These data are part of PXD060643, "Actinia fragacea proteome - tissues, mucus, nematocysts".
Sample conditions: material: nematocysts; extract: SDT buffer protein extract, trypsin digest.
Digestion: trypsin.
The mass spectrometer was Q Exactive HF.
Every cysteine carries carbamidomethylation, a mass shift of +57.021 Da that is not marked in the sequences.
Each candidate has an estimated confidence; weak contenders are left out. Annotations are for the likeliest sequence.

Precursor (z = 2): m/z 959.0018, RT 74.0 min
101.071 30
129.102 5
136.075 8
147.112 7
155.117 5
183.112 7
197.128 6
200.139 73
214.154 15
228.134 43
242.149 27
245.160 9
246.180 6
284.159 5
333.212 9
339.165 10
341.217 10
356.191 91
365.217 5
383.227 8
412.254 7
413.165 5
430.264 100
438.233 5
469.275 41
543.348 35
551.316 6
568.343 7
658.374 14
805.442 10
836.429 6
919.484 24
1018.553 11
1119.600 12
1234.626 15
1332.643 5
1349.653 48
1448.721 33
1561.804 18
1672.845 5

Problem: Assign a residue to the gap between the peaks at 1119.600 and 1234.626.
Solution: The spacing comes out at 115.026. That corresponds to aspartate (D), residue mass 115.027.

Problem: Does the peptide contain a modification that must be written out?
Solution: None.

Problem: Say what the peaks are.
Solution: 101.071 [Q immonium], 129.102 [y1-H2O], 147.112 [y1], 200.139 [a2], 214.154 [int IQ-CO], 228.134 [b2], 242.149 [int IQ], 246.180 [y2], 284.159 [int PSV], 333.212 [y3], 339.165 [b3-NH3], 341.217 [int QLV], 356.191 [b3], 412.254 [y4-H2O], 430.264 [y4], 469.275 [b4], 543.348 [y5], 551.316 [b5-NH3], 568.343 [b5], 658.374 [y6], 805.442 [y7], 836.429 [y15-H2O++], 919.484 [y8], 1018.553 [y9], 1119.600 [y10], 1234.626 [y11], 1349.653 [y12], 1448.721 [y13], 1561.804 [y14], 1672.845 [y15-NH3]

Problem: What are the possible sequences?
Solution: NIQLVDDTVNFDLPSVK (99%)